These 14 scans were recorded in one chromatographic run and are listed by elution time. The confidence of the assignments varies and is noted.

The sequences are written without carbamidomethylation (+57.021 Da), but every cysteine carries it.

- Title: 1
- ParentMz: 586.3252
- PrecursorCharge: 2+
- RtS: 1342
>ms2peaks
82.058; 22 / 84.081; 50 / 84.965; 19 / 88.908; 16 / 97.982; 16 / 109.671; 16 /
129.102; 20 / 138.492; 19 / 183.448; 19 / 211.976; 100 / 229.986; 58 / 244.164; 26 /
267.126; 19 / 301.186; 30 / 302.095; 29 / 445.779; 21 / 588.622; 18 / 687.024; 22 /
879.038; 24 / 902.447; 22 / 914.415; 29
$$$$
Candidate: LRSPQTTSGPK (likely, 80%)
Labelled peaks:
84.081,imm. K-NH3
301.186,y3
244.164,y2
902.447,y9
129.102,y1-H2O

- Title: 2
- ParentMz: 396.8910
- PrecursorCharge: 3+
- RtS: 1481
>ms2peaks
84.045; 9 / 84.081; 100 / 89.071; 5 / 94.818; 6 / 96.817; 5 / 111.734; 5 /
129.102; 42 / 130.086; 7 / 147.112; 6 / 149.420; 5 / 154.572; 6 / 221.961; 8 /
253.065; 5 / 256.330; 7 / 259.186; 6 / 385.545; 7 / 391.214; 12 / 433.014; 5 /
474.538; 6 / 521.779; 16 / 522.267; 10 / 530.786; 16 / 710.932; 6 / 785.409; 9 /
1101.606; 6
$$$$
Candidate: KKADGTEVNVK (likely, 75%)
Labelled peaks:
84.081,imm. K-NH3
129.102,b2²⁺
530.786,y10²⁺
521.779,b10²⁺
391.214,p-NH3³⁺
522.267,y10-NH3²⁺
84.045,imm. E-H2O
130.086,y1-NH3
147.112,y1

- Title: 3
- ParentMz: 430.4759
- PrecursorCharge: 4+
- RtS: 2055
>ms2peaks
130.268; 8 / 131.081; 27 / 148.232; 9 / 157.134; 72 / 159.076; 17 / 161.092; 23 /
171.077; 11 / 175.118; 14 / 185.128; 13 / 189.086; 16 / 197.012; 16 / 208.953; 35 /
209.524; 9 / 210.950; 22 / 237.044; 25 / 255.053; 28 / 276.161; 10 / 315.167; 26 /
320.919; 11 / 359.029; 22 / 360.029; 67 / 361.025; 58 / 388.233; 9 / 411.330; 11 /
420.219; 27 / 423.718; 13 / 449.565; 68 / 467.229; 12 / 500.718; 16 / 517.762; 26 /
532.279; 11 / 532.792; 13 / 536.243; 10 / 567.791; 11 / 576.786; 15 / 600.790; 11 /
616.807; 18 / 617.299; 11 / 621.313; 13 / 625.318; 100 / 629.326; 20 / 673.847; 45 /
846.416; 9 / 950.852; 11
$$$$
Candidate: ALTSPPTERHPQQEK (probable, 90%)
Labelled peaks:
625.318,y10²⁺
157.134,a2
449.565,y11³⁺
673.847,y11²⁺
315.167,y5²⁺
517.762,y8-NH3²⁺
161.092,int(TS-CO)
629.326,y5
616.807,y10-NH3²⁺
189.086,int(TS)
576.786,y9²⁺
185.128,b2
621.313,int(PTERH)
171.077,int(TS-H2O)
532.279,y4
567.791,y9-H2O²⁺

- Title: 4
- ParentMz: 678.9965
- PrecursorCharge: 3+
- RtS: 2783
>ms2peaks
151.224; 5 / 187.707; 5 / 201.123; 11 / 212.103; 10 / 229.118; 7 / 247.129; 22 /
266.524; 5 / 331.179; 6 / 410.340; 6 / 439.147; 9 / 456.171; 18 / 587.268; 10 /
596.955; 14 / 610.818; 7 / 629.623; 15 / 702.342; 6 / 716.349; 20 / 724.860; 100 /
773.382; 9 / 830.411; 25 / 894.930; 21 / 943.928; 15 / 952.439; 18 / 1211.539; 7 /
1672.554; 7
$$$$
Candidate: unassigned

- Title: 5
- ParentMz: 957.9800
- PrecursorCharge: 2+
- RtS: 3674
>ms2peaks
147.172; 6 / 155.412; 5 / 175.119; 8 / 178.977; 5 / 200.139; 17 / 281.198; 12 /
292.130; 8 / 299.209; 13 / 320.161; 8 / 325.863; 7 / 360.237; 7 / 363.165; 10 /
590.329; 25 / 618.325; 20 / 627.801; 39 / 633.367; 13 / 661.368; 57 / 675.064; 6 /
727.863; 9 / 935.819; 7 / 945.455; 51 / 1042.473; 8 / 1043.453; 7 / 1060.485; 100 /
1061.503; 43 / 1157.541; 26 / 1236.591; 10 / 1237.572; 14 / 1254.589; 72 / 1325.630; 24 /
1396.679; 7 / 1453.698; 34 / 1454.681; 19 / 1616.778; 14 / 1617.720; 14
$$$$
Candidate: no confident match

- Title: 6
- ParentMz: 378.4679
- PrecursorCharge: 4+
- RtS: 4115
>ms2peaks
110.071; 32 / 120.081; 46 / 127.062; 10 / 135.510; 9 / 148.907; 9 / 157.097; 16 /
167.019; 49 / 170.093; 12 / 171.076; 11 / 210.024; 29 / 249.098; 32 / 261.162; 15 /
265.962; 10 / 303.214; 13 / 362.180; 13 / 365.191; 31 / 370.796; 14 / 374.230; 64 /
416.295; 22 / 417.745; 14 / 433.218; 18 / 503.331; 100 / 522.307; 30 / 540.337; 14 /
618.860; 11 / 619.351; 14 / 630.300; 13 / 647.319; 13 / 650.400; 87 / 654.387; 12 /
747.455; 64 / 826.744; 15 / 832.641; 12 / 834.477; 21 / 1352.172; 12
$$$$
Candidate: VQHLAQSPFSLRK (confident, 99%)
Labelled peaks:
503.331,y4
650.400,y5
374.230,y6²⁺
747.455,y6
120.081,imm. F
110.071,imm. H
365.191,b3
416.295,y3
834.477,y7
417.745,y7²⁺
303.214,y2

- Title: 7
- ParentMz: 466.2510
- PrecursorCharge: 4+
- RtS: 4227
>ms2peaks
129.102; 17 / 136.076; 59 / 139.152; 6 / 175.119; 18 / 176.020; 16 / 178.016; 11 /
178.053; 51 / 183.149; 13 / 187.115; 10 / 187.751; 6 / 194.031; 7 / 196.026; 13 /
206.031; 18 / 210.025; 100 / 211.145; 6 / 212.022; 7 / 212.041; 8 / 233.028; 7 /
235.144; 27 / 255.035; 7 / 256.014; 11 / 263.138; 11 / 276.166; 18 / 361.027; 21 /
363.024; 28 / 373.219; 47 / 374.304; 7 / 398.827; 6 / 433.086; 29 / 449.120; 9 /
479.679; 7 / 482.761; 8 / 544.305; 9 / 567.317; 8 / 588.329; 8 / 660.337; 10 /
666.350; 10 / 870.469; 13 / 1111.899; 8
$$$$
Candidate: YVTKLYSHPLEASPTR (probable, 90%)
Labelled peaks:
136.076,imm. Y
373.219,y3
235.144,a2
175.119,y1
276.166,y2
870.469,y8
263.138,b2
666.350,b11²⁺
660.337,y6
187.115,y3²⁺

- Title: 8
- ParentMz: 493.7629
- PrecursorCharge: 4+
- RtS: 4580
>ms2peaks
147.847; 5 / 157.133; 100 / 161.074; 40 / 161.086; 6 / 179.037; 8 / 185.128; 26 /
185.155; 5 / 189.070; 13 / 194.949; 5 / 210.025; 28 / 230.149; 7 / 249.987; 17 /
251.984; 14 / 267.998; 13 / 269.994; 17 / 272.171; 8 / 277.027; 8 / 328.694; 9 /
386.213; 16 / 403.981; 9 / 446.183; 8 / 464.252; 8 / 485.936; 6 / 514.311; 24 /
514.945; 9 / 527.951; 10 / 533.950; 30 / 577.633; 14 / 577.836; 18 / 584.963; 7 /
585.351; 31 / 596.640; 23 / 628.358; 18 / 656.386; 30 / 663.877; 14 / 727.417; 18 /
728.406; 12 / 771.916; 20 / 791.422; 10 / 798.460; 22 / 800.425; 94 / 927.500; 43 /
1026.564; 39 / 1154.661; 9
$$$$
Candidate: ALGMGSEATKVEAAAAKNPR (confident, 99%)
Labelled peaks:
157.133,a2
800.425,y16²⁺
927.500,y9
161.074,int(GM-CO)
1026.564,y10
585.351,y5
533.950,y16³⁺
656.386,y6
185.128,b2
514.311,y4
596.640,y18³⁺
798.460,y8
771.916,y15²⁺
577.836,y11²⁺
628.358,y12²⁺
727.417,y7
386.213,y3
577.633,y17³⁺
663.877,y13²⁺
189.070,int(GM)
728.406,y14²⁺
791.422,y16-H2O²⁺
514.945,y15³⁺
1154.661,y11
328.694,y6²⁺
272.171,y2
464.252,y9²⁺
230.149,int(TK)
485.936,y14³⁺

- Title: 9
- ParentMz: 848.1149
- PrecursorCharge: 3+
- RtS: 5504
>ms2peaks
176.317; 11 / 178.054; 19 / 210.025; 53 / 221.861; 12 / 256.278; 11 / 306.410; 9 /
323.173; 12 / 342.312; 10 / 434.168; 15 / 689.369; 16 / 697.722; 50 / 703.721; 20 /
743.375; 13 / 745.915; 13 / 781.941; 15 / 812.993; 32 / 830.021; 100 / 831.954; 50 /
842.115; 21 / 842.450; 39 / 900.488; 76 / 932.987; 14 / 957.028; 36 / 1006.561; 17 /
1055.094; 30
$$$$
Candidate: FGNDPVLHTALPVIHAGQNERTR (probable, 90%)
Labelled peaks:
900.488,y16²⁺
831.954,y15²⁺
842.450,p-NH3³⁺
957.028,y17²⁺
1055.094,y19²⁺
842.115,p-H2O³⁺
1006.561,y18²⁺
689.369,y12²⁺
434.168,b4
743.375,b7
745.915,y13²⁺

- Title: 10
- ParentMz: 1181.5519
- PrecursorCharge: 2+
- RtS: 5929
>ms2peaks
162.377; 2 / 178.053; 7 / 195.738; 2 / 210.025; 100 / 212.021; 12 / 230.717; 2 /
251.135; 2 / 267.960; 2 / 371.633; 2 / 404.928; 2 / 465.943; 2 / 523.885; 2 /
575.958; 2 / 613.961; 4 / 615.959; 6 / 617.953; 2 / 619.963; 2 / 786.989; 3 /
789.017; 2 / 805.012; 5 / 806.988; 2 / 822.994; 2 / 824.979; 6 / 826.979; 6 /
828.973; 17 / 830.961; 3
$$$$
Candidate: no peptide assigned

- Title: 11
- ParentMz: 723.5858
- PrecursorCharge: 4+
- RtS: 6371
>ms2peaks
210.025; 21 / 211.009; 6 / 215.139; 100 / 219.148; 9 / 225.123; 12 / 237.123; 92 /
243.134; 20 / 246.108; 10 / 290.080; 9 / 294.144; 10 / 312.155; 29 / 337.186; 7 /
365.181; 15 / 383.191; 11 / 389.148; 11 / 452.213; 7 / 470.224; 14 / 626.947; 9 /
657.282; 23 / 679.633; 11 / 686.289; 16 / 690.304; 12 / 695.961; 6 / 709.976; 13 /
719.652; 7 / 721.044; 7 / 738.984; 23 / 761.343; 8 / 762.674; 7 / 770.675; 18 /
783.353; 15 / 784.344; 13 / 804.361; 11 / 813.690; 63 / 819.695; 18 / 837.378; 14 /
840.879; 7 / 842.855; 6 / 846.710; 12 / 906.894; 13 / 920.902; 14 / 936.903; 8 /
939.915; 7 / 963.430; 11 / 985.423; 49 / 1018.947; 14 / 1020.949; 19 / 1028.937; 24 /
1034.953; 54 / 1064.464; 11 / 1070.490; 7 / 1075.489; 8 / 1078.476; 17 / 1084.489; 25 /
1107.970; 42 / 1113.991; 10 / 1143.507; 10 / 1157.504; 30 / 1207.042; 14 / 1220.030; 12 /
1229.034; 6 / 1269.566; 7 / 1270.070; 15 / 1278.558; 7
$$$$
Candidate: EISASPSTGYKSAHDAEEGHICEVVFA (possible, 60%)
Labelled peaks:
215.139,a2
237.123,y2
312.155,b3-H2O
1084.489,b21²⁺
243.134,b2
819.695,b23³⁺
1270.070,b24-NH3²⁺
470.224,b5-H2O
1018.947,b20-H2O²⁺
1220.030,b23-H2O²⁺
225.123,b2-H2O
383.191,b4-H2O
389.148,int(CEV)
246.108,int(SAS)
1075.489,b21-H2O²⁺
1269.566,b24-H2O²⁺
1278.558,b24²⁺
1229.034,b23²⁺

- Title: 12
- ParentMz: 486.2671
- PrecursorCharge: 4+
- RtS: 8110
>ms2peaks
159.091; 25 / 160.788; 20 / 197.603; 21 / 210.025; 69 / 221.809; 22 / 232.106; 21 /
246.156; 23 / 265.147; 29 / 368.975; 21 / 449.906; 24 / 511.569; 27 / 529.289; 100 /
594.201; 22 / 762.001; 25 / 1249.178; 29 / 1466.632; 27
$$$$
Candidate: LFKPLEEALSGVEPWAR (possible, 60%)
Labelled peaks:
529.289,y4
265.147,y4²⁺
159.091,imm. W
246.156,y2

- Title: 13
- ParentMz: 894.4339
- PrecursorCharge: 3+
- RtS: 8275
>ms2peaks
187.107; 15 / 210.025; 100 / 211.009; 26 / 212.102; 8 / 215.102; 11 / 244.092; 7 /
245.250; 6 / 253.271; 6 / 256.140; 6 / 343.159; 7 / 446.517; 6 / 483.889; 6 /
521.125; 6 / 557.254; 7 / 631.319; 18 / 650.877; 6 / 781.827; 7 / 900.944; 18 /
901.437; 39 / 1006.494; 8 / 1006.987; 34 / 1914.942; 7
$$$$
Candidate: DVVNELPNPWTDYVSHALPFPDR (probable, 90%)
Labelled peaks:
900.944,y15²⁺
631.319,y5
187.107,a2
215.102,b2
1006.494,y17²⁺
1914.942,y16
557.254,b5
343.159,int(VNE)

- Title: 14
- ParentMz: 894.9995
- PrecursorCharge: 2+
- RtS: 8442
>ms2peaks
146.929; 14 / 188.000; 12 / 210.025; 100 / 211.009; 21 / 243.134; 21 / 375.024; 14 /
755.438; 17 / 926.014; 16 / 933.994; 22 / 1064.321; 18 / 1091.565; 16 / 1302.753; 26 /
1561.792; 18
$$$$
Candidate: ELLMTSFLVEPLLAGR (possible, 60%)
Labelled peaks:
1302.753,y12
243.134,b2
755.438,y7

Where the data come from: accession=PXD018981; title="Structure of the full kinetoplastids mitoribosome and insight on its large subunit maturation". The study covers Leishmania tarentolae and Trypanosoma cruzi cruzi. Proteins were cut into peptides with trypsin. Instrument = Q Exactive.